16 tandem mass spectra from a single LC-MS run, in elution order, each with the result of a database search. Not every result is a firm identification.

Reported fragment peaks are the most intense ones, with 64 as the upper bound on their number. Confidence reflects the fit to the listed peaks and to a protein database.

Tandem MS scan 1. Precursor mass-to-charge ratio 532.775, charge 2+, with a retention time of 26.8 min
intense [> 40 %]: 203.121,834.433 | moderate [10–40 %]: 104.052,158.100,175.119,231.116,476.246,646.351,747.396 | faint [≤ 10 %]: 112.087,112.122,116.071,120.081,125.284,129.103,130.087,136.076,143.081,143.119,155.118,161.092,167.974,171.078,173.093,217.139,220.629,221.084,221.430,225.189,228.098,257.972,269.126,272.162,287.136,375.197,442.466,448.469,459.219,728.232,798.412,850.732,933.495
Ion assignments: [(175.119, "y1"), (375.197, "y3"), (476.246, "y4"), (646.351, "y6"), (747.396, "y7"), (834.433, "y8"), (933.495, "y9"), (231.116, "b2"), (287.136, "y2-17"), (459.219, "y4-17"), (203.121, "a2"), (173.093, "int(TA)"), (272.162, "int(TGI)"), (104.052, "imm. M"), (112.087, "imm. R-17")]
Peptide call: MVSTGITAER
Posterior probability: 0.99
Modifications: none
Elemental formula: C43H77N13O16S
Theoretical neutral mass: 1063.5332 Da
Bonds covered: 7 of 9
Source protein: NADH oxidase (TPE_0842, S5ZYX1)
Observed mass: 1063.535 Da

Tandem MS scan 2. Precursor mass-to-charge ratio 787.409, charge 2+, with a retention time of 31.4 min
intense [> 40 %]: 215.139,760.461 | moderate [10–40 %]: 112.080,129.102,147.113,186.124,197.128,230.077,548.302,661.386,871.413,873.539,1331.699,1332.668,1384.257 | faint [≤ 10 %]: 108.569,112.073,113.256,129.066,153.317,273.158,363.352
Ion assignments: [(147.113, "y1"), (548.302, "y5"), (661.386, "y6"), (760.461, "y7"), (873.539, "y8"), (1331.699, "y12"), (129.102, "y1-18"), (215.139, "a2"), (186.124, "int(GK)"), (230.077, "int(ND)"), (273.158, "int(SGK)")]
Peptide call: EINDDNIVLESGKK
Posterior probability: 0.90
Modifications: none
Elemental formula: C66H112N18O26
Theoretical neutral mass: 1572.7995 Da
Bonds covered: 6 of 13
Source protein: Coenzyme A disulfide reductase (TPE_2679, S6A585)
Observed mass: 1572.803 Da

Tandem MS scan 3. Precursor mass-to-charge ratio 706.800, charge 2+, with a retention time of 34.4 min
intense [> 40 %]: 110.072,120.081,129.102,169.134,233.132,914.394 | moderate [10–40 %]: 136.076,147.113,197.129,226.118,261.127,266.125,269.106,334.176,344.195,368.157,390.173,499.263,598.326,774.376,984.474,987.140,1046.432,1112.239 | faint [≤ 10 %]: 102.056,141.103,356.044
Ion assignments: [(914.394, "y7"), (368.157, "b3"), (102.056, "imm. E"), (110.072, "imm. H"), (120.081, "imm. F")]
Peptide call: TEHMFFSDENR
Posterior probability: 0.60
Observed mass: 1411.585 Da

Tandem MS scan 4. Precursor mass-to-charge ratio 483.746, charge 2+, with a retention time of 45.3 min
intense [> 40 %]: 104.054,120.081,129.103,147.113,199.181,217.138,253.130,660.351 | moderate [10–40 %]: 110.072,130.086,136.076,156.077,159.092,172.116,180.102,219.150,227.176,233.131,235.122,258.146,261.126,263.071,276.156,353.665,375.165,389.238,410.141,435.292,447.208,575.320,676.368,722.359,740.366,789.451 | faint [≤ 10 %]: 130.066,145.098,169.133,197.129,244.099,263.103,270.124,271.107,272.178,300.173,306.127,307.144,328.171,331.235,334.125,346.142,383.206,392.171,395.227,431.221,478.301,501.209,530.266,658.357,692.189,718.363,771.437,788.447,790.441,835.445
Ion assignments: [(147.113, "y1"), (276.156, "y2"), (389.238, "y3"), (575.320, "y4"), (722.359, "y5"), (835.445, "y6"), (392.171, "b3"), (129.103, "y1-18"), (130.086, "y1-17"), (258.146, "y2-18"), (658.357, "y5-64"), (771.437, "y6-64"), (328.171, "b3-64"), (217.138, "a2"), (447.208, "int(LM[Oxidation]W)"), (104.054, "imm. M"), (159.092, "imm. W")]
Peptide call: MLM[Oxidation]WIEK
Posterior probability: 0.75
Other candidates: M[Oxidation]LMWIEK - 0.25
Source protein: Uncharacterized protein TP-0789 domain-containing protein (TPE_2750, S5ZRA6)
Observed mass: 965.477 Da

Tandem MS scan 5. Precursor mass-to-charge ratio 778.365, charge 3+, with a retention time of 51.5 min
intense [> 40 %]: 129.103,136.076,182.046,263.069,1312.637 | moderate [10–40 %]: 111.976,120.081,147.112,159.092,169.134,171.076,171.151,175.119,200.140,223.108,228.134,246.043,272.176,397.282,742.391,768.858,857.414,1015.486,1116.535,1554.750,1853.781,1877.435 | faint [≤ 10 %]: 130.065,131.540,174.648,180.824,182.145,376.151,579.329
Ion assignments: [(175.119, "y1"), (579.329, "y5"), (742.391, "y6"), (857.414, "y7"), (1015.486, "y9"), (1116.535, "y10"), (1312.637, "y12"), (263.069, "b2"), (376.151, "b3"), (136.076, "imm. Y"), (159.092, "imm. W")]
Peptide call: DM[Oxidation]IWTDDKPVTSADYAYGIR
Posterior probability: 0.90
Modifications: oxidation on M2
Elemental formula: C103H153N25O35S
Theoretical neutral mass: 2332.0682 Da
Bonds covered: 9 of 19
Source protein: Oligopeptide ABC transporter substrate-bindingprotein (TPE_2092, S6A4N0)
Observed mass: 2332.073 Da

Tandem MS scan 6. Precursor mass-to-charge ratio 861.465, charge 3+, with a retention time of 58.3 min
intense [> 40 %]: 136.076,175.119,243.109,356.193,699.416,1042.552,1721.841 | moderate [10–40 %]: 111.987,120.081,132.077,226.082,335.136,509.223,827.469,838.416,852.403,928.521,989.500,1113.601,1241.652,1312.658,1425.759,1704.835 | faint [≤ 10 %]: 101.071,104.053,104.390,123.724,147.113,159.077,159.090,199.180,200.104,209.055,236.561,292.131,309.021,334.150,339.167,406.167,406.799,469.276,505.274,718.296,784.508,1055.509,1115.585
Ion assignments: [(175.119, "y1"), (699.416, "y6"), (827.469, "y7"), (928.521, "y8"), (1042.552, "y9"), (1113.601, "y10"), (1241.652, "y11"), (243.109, "b2"), (356.193, "b3"), (469.276, "b4"), (226.082, "b2-17"), (339.167, "b3-17"), (159.077, "int(GT)"), (200.104, "int(AQ)"), (101.071, "imm. Q"), (104.053, "imm. M")]
Peptide call: NQILIQSGTAMLAQANTQPQSVIR
Posterior probability: 0.90
Modifications: none
Elemental formula: C109H188N34O36S
Theoretical neutral mass: 2581.3646 Da
Bonds covered: 10 of 23
Source protein: Flagellin (TPE_2206, S5ZWC7)
Observed mass: 2581.373 Da

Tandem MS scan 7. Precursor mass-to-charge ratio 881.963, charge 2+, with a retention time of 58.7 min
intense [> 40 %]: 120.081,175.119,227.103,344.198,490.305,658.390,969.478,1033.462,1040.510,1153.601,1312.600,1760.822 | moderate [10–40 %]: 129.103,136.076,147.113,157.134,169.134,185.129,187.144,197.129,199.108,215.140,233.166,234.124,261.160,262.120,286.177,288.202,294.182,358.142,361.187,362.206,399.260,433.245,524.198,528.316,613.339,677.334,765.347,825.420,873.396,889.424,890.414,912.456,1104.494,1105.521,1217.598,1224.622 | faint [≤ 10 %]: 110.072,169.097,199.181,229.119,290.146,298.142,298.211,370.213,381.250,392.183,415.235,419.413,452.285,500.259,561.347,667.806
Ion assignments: [(175.119, "y1"), (677.334, "y6"), (889.424, "y8"), (1033.462, "y10"), (1104.494, "y11"), (1217.598, "y12"), (825.420, "y16^2+"), (261.160, "b2"), (362.206, "b3"), (500.259, "y5-64"), (613.339, "y6-64"), (912.456, "y9-64"), (969.478, "y10-64"), (1040.510, "y11-64"), (1153.601, "y12-64"), (344.198, "b3-18"), (528.316, "b5-18"), (233.166, "a2"), (286.177, "int(TLA)"), (298.211, "int(LAL)"), (399.260, "int(TLAL)"), (433.245, "int(FTLA)"), (120.081, "imm. F")]
Peptide call: LFTLALAGSPDIGAM[Oxidation]NR
Posterior probability: 0.95
Modifications: oxidation on M15
Elemental formula: C77H127N21O24S
Theoretical neutral mass: 1761.9084 Da
Bonds covered: 9 of 16
Source protein: Alpha-2-macroglobulin domain-containing protein (TPE_2584, S6A540)
Observed mass: 1761.911 Da

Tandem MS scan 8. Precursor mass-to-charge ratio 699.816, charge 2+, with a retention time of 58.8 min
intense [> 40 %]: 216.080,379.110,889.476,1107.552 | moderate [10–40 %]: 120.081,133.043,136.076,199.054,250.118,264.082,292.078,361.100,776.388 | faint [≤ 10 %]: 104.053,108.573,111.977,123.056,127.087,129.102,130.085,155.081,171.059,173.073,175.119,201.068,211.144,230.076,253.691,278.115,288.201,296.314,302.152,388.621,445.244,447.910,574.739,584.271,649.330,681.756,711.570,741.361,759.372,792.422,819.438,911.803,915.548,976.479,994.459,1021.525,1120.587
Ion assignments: [(792.422, "y6"), (889.476, "y7"), (445.244, "y7^2+"), (1107.552, "y9"), (292.078, "b2"), (379.110, "b3"), (361.100, "b3-18"), (133.043, "a1"), (264.082, "a2"), (211.144, "int(PL)"), (104.053, "imm. M"), (120.081, "imm. F")]
Peptide call: C[Carbamidomethyl]MSMPLFREDL
Posterior probability: 0.90
Modifications: carbamidomethylation on C1
Elemental formula: C59H95N15O18S3
Theoretical neutral mass: 1397.6142 Da
Bonds covered: 4 of 10
Source protein: Arginine deiminase (arcA, S6A2A1)
Observed mass: 1397.617 Da

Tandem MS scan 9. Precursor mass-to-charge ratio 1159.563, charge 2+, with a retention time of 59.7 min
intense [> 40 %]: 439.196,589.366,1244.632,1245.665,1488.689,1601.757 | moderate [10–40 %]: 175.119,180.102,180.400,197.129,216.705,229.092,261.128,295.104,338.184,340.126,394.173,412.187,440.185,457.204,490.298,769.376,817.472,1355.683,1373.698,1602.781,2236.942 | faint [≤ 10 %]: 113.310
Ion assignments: [(175.119, "y1"), (490.298, "y4"), (589.366, "y5"), (817.472, "y7"), (1244.632, "y11"), (1373.698, "y12"), (1488.689, "y13"), (457.204, "b5"), (1355.683, "y12-18"), (340.126, "b4-18"), (439.196, "b5-18"), (440.185, "b5-17"), (229.092, "int(GGN)"), (261.128, "int(LM[Oxidation])")]
Peptide call: EGGNVLM[Oxidation]LDEPTNDLDVTTLR
Posterior probability: 0.90
Modifications: oxidation on M7
Elemental formula: C96H160N26O38S
Theoretical neutral mass: 2317.1108 Da
Bonds covered: 8 of 20
Source protein: Energy-dependent translational throttle protein EttA (ettA, S5ZVB3)
Observed mass: 2317.111 Da

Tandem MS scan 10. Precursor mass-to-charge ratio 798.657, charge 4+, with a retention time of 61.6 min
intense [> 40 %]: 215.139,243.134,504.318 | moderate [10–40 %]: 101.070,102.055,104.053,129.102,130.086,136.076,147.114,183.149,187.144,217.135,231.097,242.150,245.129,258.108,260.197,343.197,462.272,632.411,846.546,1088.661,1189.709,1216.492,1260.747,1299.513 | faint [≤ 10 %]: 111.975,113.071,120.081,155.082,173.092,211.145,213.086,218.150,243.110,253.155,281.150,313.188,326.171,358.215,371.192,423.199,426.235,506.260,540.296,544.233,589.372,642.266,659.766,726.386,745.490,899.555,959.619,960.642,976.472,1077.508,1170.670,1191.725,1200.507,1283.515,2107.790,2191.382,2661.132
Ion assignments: [(147.114, "y1"), (260.197, "y2"), (504.318, "y4"), (632.411, "y5"), (745.490, "y6"), (846.546, "y7"), (959.619, "y8"), (1088.661, "y9"), (1189.709, "y10"), (1260.747, "y11"), (243.134, "b2"), (371.192, "b4"), (129.102, "y1-18"), (130.086, "y1-17"), (215.139, "a2"), (155.082, "int(AT-18)"), (173.092, "int(AT)"), (183.149, "int(PL-28)"), (211.145, "int(PL)"), (213.086, "int(ET-18)"), (217.135, "int(PF-28)"), (231.097, "int(ET)"), (245.129, "int(PF)"), (258.108, "int(EAG)"), (358.215, "int(PFI)"), (102.055, "imm. E"), (104.053, "imm. M"), (120.081, "imm. F"), (136.076, "imm. Y")]
Peptide call: LEAGMPLYGHEM[Oxidation]NEETLATELTLKPFIK
Posterior probability: 0.50
Other candidates: LEAGM[Oxidation]PLYGHEMNEETLATELTLKPFIK - 0.40
Source protein: aminomethyltransferase (gcvT, S5ZVJ4)
Observed mass: 3190.599 Da
Probable second peptide in the scan: TIQYVNQLNLETSYTYPFAK (3+), giving y2 218.150, b3 343.197, y4 462.272, b4 506.260, y8 976.472

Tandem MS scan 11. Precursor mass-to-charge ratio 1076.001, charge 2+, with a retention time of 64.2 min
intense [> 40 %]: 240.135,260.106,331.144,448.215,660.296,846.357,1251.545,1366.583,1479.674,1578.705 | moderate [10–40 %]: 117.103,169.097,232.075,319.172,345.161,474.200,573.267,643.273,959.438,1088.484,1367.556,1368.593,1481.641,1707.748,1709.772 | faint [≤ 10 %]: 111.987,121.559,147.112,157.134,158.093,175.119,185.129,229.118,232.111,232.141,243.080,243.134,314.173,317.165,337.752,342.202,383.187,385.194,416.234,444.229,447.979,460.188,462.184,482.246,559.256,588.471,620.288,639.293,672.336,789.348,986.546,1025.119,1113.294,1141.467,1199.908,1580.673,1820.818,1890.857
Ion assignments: [(175.119, "y1"), (232.141, "y2"), (319.172, "y3"), (448.215, "y4"), (660.296, "y6"), (789.348, "y7"), (846.357, "y8"), (959.438, "y9"), (1088.484, "y10"), (1251.545, "y11"), (1366.583, "y12"), (1479.674, "y13"), (1578.705, "y14"), (1707.748, "y15"), (260.106, "b2"), (331.144, "b3"), (444.229, "b4"), (573.267, "b5"), (672.336, "b6"), (158.093, "y1-17"), (643.273, "y6-17"), (232.111, "a2"), (416.234, "a4"), (157.134, "int(AI-28)"), (185.129, "int(AI)"), (229.118, "int(EV)"), (232.075, "int(C[Carbamidomethyl]A)"), (243.134, "int(IE)"), (314.173, "int(AIE)"), (342.202, "int(IEV)"), (345.161, "int(C[Carbamidomethyl]AI)"), (474.200, "int(C[Carbamidomethyl]AIE)")]
Peptide call: VC[Carbamidomethyl]AIEVLDYELGEPDESGR
Posterior probability: 0.99
Modifications: carbamidomethylation on C2
Elemental formula: C91H143N23O35S
Theoretical neutral mass: 2149.9838 Da
Bonds covered: 16 of 18
Source protein: Oxidoreductase (gltA, S5ZM04)
Observed mass: 2149.987 Da

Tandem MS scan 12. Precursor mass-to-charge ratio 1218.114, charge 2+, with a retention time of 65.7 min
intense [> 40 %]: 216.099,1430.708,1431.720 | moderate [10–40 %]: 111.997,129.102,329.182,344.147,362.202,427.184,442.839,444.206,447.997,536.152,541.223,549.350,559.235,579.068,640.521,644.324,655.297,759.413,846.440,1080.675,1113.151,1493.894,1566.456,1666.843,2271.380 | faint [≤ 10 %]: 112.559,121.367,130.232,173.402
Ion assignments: [(362.202, "y3"), (759.413, "y6"), (846.440, "y7"), (1430.708, "y13"), (216.099, "b2"), (329.182, "b3"), (444.206, "b4"), (559.235, "b5"), (129.102, "y1-18"), (427.184, "b4-17"), (541.223, "b5-18"), (655.297, "b6-17"), (344.147, "int(IDD)"), (1431.720, "y13 iso1")]
Peptide call: TNIDDIYAVGDAIEVSHFITNK
Posterior probability: 0.90
Modifications: none
Elemental formula: C108H167N27O37
Theoretical neutral mass: 2434.2016 Da
Bonds covered: 8 of 21
Source protein: Coenzyme A disulfide reductase (TPE_2679, S6A585)
Observed mass: 2434.213 Da

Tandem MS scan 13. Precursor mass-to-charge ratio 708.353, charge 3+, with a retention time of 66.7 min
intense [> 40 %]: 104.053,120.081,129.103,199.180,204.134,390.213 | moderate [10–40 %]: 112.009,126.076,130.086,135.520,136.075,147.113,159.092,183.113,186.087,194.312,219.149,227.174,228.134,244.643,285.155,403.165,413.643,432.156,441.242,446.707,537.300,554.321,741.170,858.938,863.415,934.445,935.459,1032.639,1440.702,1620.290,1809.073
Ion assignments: [(147.113, "y1"), (204.134, "y2"), (390.213, "y3"), (863.415, "y7"), (934.445, "y8"), (227.174, "b2"), (554.321, "b5"), (129.103, "y1-18"), (130.086, "y1-17"), (537.300, "b5-17"), (199.180, "a2"), (186.087, "int(AN)"), (228.134, "int(LN)"), (403.165, "int(C[Carbamidomethyl]EI)"), (432.156, "int(AAC[Carbamidomethyl]E)"), (104.053, "imm. M"), (120.081, "imm. F"), (159.092, "imm. W")]
Peptide call: ILNNVFTANAMAAC[Carbamidomethyl]EIWGK
Posterior probability: 0.90
Modifications: carbamidomethylation on C14
Elemental formula: C94H147N25O27S2
Theoretical neutral mass: 2122.0340 Da
Bonds covered: 7 of 18
Source protein: DUF1565 domain-containing protein (TPE_2561, S6A218)
Observed mass: 2122.037 Da

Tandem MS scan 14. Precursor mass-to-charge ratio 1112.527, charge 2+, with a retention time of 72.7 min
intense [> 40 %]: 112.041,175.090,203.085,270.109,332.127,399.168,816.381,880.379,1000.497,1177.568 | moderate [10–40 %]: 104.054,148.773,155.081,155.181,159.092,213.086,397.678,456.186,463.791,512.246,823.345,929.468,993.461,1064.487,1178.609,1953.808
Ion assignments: [(823.345, "y9"), (880.379, "y10"), (993.461, "y11"), (1064.487, "y12"), (1177.568, "y13"), (203.085, "b2"), (332.127, "b3"), (816.381, "y10-64"), (929.468, "y11-64"), (1000.497, "y12-64"), (175.090, "a2"), (155.081, "int(GP)"), (213.086, "int(PD)"), (270.109, "int(GPD)"), (456.186, "int(GPDW)"), (512.246, "int(PDWI)"), (104.054, "imm. M"), (159.092, "imm. W")]
Peptide call: MAEFGPDWIIALGGGSAM[Oxidation]DAAK
Posterior probability: 0.90
Modifications: oxidation on M18
Elemental formula: C98H150N24O31S2
Theoretical neutral mass: 2223.0340 Da
Bonds covered: 7 of 21
Source protein: Iron-containing alcohol dehydrogenase (TPE_0336, S5ZJU8)
Observed mass: 2223.039 Da

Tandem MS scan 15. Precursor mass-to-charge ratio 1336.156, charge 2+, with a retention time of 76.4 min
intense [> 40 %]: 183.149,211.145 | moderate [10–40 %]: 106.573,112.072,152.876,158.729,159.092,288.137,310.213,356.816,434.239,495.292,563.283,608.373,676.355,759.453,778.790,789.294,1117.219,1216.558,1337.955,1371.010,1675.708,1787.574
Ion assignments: [(434.239, "y3"), (563.283, "y4"), (1216.558, "y9"), (288.137, "b3"), (310.213, "int(PLV)"), (495.292, "int(PLVGQ)"), (608.373, "int(PLVGQI)"), (159.092, "imm. W")]
Peptide call: MGVTPLVGQIASSDVFYDDLETWK
Posterior probability: 0.60
Observed mass: 2670.297 Da

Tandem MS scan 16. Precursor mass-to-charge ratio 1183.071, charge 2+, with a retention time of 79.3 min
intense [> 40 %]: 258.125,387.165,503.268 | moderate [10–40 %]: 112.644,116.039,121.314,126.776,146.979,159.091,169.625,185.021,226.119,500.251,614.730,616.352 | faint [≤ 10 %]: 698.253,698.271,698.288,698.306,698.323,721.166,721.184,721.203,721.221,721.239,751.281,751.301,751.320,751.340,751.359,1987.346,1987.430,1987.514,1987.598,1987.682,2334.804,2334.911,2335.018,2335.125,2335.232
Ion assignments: [(503.268, "y4"), (616.352, "y5"), (258.125, "b2"), (387.165, "b3"), (500.251, "b4"), (226.119, "int(PQ)"), (751.320, "int(PMYIMD)"), (159.091, "imm. W")]
Peptide call: AWEILAEDAPMYIMDIPQMK
Posterior probability: 0.90
Modifications: none
Elemental formula: C107H165N23O31S3
Theoretical neutral mass: 2364.1204 Da
Bonds covered: 5 of 19
Source protein: (R)-2-hydroxyglutaryl-CoA dehydratase subunit beta (TPE_0431, S5ZK33)
Observed mass: 2364.127 Da

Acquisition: Conditions of this sample: organism: Treponema pedis; material: cell pellet. Proteins were proteolysed with trypsin. What were the spectra measured on? Q Exactive.